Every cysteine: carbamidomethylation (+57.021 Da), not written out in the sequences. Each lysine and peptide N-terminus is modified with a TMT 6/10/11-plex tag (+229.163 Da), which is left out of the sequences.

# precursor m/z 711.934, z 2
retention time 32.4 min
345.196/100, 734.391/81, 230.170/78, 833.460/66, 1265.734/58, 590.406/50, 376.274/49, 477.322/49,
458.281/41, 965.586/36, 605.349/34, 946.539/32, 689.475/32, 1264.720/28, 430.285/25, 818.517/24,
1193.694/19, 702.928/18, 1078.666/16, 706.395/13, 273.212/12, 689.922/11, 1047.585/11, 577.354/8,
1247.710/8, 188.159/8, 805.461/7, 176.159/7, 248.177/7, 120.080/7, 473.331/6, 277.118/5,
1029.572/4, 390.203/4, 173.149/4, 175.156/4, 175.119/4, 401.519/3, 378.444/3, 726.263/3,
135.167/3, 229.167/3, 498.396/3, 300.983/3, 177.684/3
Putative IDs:
- DIFEVLTK, 0.99
Modified residues: only the fixed ones
Calculated monoisotopic mass: 1421.8536 Da
Intensity explained: 80%
Protein match: Myotubularin (MTM1, A0A8V0YDK9)
Residues: 144-151
Protein's organism: Gallus gallus
Precursor neutral mass: 1421.853 Da
Residues the ladder does not order: none
Annotated peaks:
F immonium	120.080
cleaved tag	230.170
internal-FE	277.118
b1	345.196
y1	376.274
internal-IFE	390.203
a2	430.285
b2	458.281
y2	477.322
a3	577.354
y3	590.406
b3	605.349
y4	689.475
precursor-H2O++	702.928
a4	706.395
b4	734.391
a5	805.461
y5	818.517
b5	833.460
b6	946.539
y6	965.586
b7-H2O	1029.572
b7	1047.585
y7	1078.666

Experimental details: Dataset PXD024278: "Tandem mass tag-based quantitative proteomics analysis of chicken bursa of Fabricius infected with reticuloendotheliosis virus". The analysed material came from Gallus gallus. Conditions of this sample: strain: specific-pathogen-free chicken; material: bursa of Fabricius; fraction: 5. Digestion of the proteins employed trypsin. Spectra from Q Exactive Plus, fragmentation method HCD.